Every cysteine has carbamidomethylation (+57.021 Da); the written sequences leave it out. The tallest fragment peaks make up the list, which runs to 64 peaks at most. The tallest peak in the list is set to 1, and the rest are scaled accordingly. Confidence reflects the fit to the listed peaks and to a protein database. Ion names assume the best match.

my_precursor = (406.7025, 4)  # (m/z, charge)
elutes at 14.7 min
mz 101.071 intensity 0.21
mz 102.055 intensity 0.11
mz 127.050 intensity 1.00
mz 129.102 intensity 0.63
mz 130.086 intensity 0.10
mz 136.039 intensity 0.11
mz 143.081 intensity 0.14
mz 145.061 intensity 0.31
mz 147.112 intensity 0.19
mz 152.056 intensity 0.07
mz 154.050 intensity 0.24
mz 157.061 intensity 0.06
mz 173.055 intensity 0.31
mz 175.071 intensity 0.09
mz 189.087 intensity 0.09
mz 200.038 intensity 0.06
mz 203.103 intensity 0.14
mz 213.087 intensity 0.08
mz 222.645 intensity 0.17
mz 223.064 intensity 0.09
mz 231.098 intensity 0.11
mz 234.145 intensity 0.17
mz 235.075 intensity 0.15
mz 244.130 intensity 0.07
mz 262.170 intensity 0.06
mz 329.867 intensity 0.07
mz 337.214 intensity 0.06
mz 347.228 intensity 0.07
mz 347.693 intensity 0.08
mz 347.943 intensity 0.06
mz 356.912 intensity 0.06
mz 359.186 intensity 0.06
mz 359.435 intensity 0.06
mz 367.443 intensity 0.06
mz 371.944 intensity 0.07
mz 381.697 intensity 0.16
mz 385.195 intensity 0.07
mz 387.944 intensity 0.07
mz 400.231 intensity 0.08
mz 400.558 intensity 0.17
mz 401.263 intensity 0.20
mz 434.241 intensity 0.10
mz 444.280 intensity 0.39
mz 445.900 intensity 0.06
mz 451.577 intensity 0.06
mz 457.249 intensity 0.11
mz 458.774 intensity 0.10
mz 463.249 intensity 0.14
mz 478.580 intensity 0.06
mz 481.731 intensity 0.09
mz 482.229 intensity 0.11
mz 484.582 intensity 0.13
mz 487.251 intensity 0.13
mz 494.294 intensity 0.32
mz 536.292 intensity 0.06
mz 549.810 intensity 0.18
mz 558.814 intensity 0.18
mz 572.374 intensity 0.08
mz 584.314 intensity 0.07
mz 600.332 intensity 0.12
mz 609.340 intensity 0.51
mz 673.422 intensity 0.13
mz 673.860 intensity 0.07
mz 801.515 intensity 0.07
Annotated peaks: y1 +K (147.11); y2 +S (234.15); y3 +L (347.23); y4 +P (444.28); y4++ (222.65); y5 +K (572.37); y6 +T (673.42); y6++ (337.21); y7 +K (801.52); y7++ (401.26); y8++ +D (458.77); y9++ +A (494.29); y9+++ (329.87); y10++ +E (558.81); y11++ +T (609.34); y13+++ +SM[Oxidation] (484.58); b2 +GD (173.06); y1-H2O (129.10); y1-NH3 (130.09); y10-H2O++ (549.81); y11-H2O++ (600.33); a2 (145.06); internal TE-CO (203.10); internal TE-H2O (213.09); internal TE (231.10); internal SM[Oxidation] (235.08); internal DK (244.13); imm(E) (102.06)
Matches:
#1 GDSM[Oxidation]TEADKTKPLSK 99%
PTMs: oxidation on M4 | Monoisotopic mass: 1622.7822 Da | Explained intensity: 55% | Backbone bonds with an ion: 12 of 14 | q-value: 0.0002 | Observed mass: 1622.781 Da

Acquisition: Material from Homo sapiens was analysed. Sample conditions: material: brain; extract: sarkosyl-insoluble fraction; method: label-free LC-MS/MS, Q Exactive Plus. Protein digestion was performed with trypsin. Fragmentation used: HCD.